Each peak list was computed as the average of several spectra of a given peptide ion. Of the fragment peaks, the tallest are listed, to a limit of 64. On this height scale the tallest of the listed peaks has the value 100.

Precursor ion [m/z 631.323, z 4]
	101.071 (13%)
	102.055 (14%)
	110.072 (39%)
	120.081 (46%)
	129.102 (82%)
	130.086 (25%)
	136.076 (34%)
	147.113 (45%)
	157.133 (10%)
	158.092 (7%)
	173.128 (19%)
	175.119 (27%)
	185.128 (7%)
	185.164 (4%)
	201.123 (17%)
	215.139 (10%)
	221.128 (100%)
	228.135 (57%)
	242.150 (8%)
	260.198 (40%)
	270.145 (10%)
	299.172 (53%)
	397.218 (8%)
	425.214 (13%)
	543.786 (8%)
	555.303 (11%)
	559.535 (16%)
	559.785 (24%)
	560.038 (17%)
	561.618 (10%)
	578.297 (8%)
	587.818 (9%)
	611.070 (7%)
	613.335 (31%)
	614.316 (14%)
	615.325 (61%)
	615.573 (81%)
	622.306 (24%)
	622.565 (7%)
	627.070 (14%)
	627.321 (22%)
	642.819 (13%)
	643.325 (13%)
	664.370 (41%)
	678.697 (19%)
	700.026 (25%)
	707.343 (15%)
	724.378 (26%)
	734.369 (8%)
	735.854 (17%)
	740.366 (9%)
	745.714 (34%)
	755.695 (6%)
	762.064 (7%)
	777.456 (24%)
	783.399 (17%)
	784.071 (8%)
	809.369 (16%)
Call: SSIHSYRGPGLEEGM(ox)KIFQELK
Posterior probability: 99%
PTMs: oxidation on M15
Bonds covered: 12 of 21
Taxon: Escherichia coli
Residues the ladder does not order: S5-L11, F18-E20
Annotated peaks: 101.071 = Imm-Q, 102.055 = Imm-E, 110.072 = Imm-H, 120.081 = Imm-F, 129.102 = y1-H2O, 130.086 = y1-NH3, 136.076 = Imm-Y, 147.113 = y1, 260.198 = y2, 270.145 = b3-H2O, 397.218 = a4, 425.214 = b4, 555.303 = y9²⁺, 559.535 = y19⁴⁺, 559.785 = y19⁴⁺+i, 560.038 = y19⁴⁺+2i, 578.297 = b11²⁺, 615.325 = p-CH4SO⁴⁺, 615.573 = p-CH4SO⁴⁺+i, 627.070 = p-NH3⁴⁺, 627.321 = p-NH3⁴⁺+i, 642.819 = b12²⁺, 643.325 = b12²⁺+i, 664.370 = y5, 700.026 = y18³⁺, 707.343 = b13²⁺, 735.854 = b14²⁺, 745.714 = y19³⁺, 777.456 = y6, 783.399 = y20³⁺, 809.369 = b15²⁺

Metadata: Origin (species): Escherichia coli. The peptide ions were fragmented by HCD.